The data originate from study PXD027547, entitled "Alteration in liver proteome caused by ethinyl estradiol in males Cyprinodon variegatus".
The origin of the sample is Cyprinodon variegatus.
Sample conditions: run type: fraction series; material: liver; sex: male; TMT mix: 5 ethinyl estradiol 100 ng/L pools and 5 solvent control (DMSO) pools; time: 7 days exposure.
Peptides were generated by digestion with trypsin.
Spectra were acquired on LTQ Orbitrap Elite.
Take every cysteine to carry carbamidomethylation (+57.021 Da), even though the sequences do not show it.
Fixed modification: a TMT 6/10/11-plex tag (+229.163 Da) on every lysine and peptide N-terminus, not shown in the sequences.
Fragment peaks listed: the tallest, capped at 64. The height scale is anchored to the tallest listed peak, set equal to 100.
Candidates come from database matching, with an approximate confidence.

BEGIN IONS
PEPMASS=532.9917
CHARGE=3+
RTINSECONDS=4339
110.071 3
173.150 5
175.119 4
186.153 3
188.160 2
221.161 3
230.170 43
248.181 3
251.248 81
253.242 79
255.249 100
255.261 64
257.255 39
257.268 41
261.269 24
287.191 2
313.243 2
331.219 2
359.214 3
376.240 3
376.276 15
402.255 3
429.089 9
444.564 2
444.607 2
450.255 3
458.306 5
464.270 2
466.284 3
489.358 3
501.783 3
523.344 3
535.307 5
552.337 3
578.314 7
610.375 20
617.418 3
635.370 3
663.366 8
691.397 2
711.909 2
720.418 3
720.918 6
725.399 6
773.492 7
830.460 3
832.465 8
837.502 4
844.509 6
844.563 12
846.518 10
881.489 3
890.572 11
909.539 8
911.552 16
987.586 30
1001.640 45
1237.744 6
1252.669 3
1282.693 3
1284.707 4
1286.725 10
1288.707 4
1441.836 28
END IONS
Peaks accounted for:
376.276 y1
523.344 y2
610.375 y3
725.399 y4
881.489 y6
359.214 b1
773.492 b3
987.586 b5
331.219 a1
230.170 cleaved tag
Top hit: EKGVN(deam)SFK [high, 90%]
Chemical formula: C64[13C]12H124N13[15N]3O20 | Calculated mass: 1595.9491 Da | Precursor mass error: +2.6 ppm | Bonds covered: 7 of 7 | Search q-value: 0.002 | From protein: Dihydropyrimidinase (A0A3Q2CQB2) | Position in protein: 148-155 | Protein's organism: Cyprinodon variegatus | Residues whose order the peaks leave open: none